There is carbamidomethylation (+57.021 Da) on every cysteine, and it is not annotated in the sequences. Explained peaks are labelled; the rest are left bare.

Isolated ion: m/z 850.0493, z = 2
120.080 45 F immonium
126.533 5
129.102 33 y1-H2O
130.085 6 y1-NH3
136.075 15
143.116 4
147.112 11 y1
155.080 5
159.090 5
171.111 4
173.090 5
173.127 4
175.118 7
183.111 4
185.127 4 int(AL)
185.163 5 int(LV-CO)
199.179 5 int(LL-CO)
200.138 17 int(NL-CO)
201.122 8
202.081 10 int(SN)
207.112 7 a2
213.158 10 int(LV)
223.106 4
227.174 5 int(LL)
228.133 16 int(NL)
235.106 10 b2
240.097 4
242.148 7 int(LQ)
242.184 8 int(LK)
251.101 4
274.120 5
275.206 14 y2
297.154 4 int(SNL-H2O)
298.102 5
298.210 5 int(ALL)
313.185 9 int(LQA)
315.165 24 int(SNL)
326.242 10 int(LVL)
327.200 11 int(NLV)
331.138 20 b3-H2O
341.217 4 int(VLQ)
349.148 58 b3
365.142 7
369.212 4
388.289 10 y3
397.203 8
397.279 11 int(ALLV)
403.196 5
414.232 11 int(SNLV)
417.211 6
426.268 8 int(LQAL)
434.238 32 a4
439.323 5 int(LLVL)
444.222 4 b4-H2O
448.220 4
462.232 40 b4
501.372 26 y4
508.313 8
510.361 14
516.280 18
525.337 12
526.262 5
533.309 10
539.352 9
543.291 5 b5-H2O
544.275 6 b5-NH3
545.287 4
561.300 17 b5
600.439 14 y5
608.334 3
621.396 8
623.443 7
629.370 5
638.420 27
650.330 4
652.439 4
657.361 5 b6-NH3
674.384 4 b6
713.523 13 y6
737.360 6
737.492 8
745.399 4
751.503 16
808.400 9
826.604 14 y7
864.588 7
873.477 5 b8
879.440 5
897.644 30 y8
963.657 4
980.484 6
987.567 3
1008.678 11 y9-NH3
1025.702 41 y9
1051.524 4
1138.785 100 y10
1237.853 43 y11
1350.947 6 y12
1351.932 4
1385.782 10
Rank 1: FSNLVLQALLVLLKK (prob. 99%)
Mods: none; Molecular formula: C82H143N19O19; Theoretical neutral mass: 1698.0808 Da; Matched intensity: 70%; Cleavages seen: 13 of 14; Species: Mus musculus
Likely co-fragmented peptide: LCYVALDFEQEMATAASSSSLEK/3 at m/z 850.73, with 274.120 b2, 650.330 y6, 737.360 y7, 808.400 y8, 879.440 y9, 980.484 y10, 1051.524 y11

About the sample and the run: The sample derives from Mus musculus. The sample: genotype: wild type. The peptides result from digestion with trypsin. The instrument was Q Exactive Plus, and the fragmentation method was HCD.